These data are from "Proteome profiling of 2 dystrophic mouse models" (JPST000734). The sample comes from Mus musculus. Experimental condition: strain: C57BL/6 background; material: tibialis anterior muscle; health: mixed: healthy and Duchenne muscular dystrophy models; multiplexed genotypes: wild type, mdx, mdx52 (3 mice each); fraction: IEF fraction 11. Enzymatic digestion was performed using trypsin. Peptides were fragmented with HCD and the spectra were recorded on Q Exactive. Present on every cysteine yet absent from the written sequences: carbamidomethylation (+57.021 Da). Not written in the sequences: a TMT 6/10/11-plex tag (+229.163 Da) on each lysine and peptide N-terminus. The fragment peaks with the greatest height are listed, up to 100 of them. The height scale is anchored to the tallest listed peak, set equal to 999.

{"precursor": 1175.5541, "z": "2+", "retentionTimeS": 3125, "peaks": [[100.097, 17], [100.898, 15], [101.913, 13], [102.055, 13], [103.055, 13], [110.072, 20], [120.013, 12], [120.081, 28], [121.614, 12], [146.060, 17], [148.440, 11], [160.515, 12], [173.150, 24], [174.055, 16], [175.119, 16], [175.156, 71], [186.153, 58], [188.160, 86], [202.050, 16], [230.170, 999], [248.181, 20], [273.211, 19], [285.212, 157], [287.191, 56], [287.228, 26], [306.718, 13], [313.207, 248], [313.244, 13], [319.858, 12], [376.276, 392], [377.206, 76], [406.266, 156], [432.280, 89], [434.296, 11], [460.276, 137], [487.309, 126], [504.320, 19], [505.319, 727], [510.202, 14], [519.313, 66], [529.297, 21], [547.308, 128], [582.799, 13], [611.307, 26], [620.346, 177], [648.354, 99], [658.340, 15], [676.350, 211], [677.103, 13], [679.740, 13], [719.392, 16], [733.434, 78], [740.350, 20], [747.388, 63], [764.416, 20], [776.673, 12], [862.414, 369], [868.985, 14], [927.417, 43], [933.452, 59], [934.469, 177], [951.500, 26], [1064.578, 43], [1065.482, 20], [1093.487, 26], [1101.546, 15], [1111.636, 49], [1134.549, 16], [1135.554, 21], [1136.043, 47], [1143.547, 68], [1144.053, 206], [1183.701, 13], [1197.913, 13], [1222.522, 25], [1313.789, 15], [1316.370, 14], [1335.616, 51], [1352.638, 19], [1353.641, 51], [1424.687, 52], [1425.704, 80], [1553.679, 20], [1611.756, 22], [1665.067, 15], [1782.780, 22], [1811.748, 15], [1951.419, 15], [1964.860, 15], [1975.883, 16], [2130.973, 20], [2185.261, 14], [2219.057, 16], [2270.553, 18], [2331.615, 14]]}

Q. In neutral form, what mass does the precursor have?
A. M = (m/z − 1.00728) × 2 = 2349.094 Da.

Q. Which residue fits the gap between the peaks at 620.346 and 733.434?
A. With a residue mass of 113.084, leucine or isoleucine (L/I) matches the gap of 113.088.

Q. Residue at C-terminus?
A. That is lysine (K).

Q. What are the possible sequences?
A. M[Oxidation]FSEADACELW[Dioxidation]IDEK (probable, 90%)

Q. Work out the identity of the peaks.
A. 102.055 is imm. E, 120.081 is imm. F, 230.170 is tag ion, 376.276 is y1, 377.206 is b1, 460.276 is b2-CH4SO, 487.309 is y2-H2O, 505.319 is y2, 547.308 is b3-CH4SO, 611.307 is b3, 620.346 is y3, 676.350 is b4-CH4SO, 733.434 is y4, 740.350 is b4, 747.388 is b5-CH4SO, 862.414 is b6-CH4SO, 933.452 is b7-CH4SO, 934.469 is y5-NH3, 951.500 is y5, 1064.578 is y6, 1093.487 is b8-CH4SO, 1143.547 is precursor-CH4SO++, 1222.522 is b9-CH4SO, 1335.616 is b10-CH4SO, 1424.687 is y9, 1553.679 is b11-CH4SO

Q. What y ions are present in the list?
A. y1, y2, y3, y4, y5, y6 and y9.

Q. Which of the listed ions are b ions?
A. b1, b3 and b4.

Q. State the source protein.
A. Spectrin beta chain, non-erythrocytic 1 (Sptbn1, Q62261), residues 854 to 868.